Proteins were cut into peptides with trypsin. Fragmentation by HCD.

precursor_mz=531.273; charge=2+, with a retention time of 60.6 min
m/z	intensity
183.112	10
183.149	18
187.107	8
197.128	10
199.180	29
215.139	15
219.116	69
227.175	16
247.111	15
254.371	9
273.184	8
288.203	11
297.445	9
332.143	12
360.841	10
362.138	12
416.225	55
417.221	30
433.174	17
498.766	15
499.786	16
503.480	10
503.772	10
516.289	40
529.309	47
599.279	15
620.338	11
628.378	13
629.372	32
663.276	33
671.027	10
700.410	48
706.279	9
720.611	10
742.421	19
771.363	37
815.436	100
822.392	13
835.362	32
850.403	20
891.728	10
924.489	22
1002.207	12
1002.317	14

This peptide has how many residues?
It contains 10 residues.

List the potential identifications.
{"M[Oxidation]VDALVGQGR": "almost certain"}

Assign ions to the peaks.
{"183.112": "b2-CH4SO", "219.116": "a2", "247.111": "b2", "362.138": "b3", "417.221": "y4", "433.174": "b4", "516.289": "y5", "629.372": "y6", "700.410": "y7", "815.436": "y8"}

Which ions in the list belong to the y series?
y4, y5, y6, y7 and y8.

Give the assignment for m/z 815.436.
The signal at m/z 815.436 is annotated y8: the last 8 residues (DALVGQGR), charge 1+.

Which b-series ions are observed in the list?
b2, b3 and b4.

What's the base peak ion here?
m/z 815.436 corresponds to y8, i.e. the last 8 residues (DALVGQGR), charge 1+.